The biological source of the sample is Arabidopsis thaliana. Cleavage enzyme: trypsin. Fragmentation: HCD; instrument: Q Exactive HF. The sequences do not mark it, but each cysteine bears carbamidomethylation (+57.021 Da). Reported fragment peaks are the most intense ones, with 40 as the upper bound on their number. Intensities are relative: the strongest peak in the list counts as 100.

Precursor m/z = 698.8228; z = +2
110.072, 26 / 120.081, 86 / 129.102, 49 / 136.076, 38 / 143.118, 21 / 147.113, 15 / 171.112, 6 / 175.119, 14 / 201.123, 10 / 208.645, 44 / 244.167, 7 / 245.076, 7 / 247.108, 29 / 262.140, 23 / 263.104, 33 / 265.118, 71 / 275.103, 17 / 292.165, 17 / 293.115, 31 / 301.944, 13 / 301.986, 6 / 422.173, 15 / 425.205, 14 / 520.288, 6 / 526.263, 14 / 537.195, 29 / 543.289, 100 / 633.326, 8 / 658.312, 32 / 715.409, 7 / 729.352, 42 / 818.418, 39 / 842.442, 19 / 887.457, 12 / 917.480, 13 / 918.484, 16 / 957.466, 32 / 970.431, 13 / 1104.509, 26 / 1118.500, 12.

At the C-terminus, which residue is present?
K = lysine.

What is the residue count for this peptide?
12 amino acid residues.

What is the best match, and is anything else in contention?
EYFDLADPNNAK [high, 99%]

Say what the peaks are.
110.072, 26 ? / 120.081, 86 F immonium / 129.102, 49 y1-H2O / 136.076, 38 Y immonium / 143.118, 21 ? / 147.113, 15 y1 / 171.112, 6 ? / 175.119, 14 ? / 201.123, 10 y2-NH3 / 208.645, 44 ? / 244.167, 7 ? / 245.076, 7 ? / 247.108, 29 ? / 262.140, 23 ? / 263.104, 33 int FD / 265.118, 71 a2 / 275.103, 17 b2-H2O / 292.165, 17 ? / 293.115, 31 b2 / 301.944, 13 ? / 301.986, 6 ? / 422.173, 15 b3-H2O / 425.205, 14 ? / 520.288, 6 ? / 526.263, 14 y5-NH3 / 537.195, 29 b4-H2O / 543.289, 100 y5 / 633.326, 8 ? / 658.312, 32 y6 / 715.409, 7 ? / 729.352, 42 y7 / 818.418, 39 ? / 842.442, 19 y8 / 887.457, 12 ? / 917.480, 13 ? / 918.484, 16 ? / 957.466, 32 y9 / 970.431, 13 ? / 1104.509, 26 ? / 1118.500, 12 ?.

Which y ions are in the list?
y1, y5, y6, y7, y8 and y9.